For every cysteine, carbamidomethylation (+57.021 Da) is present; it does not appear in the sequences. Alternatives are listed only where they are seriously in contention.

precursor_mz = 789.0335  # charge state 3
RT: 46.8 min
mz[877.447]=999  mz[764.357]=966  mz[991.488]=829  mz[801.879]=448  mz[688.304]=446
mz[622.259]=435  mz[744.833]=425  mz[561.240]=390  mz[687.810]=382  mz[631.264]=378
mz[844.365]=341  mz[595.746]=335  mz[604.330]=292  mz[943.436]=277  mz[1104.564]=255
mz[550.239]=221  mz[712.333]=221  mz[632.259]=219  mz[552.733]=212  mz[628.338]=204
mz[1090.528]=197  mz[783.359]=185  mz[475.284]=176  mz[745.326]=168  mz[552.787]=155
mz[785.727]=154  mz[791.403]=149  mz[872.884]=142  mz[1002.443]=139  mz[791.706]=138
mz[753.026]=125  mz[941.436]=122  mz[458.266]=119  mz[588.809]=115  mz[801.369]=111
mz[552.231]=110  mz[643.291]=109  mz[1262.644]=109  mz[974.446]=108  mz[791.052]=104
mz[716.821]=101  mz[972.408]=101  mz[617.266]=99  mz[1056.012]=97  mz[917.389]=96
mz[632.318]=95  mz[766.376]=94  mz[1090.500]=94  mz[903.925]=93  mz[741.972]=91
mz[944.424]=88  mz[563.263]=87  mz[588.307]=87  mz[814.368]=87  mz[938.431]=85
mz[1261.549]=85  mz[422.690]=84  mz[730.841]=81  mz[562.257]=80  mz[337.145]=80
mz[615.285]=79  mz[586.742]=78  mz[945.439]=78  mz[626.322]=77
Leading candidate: GEMSRPGEVCSALNLCESLQK (99%)
Modified residues: only the fixed ones | Calculated monoisotopic mass: 2364.0872 Da | Share of listed intensity explained: 61% | Bond coverage: 11 of 20 | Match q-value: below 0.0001 | Protein match: Prosaposin (PSAP, P07602) | Protein positions: 123-143 | Protein's organism: Homo sapiens | Precursor neutral mass: 2364.079 Da
Peak assignments: 422.690 (b8^2) | 458.266 (y4-NH3) | 475.284 (y4) | 552.231 (b10^2) | 552.787 (y9^2) | 561.240 (b5) | 586.742 (b11-H2O^2) | 588.307 (y10^2) | 588.809 (y10^2 iso1) | 595.746 (b11^2) | 604.330 (y5) | 622.259 (b12-H2O^2) | 631.264 (b12^2) | 687.810 (b13^2) | 744.833 (b14^2) | 764.357 (y6) | 783.359 (prec-NH3^3) | 801.369 (b15^2) | 844.365 (b8) | 872.884 (b16-NH3^2) | 877.447 (y7) | 943.436 (b9) | 974.446 (y8-NH3) | 991.488 (y8) | 1104.564 (y9) | 1261.549 (b12) | 1262.644 (y11)

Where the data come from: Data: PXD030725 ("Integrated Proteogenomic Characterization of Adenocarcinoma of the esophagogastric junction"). The specimen is from Homo sapiens. Sample details: material: esophagogastric junction tissue. Proteins were digested with trypsin. Instrument: autoflex.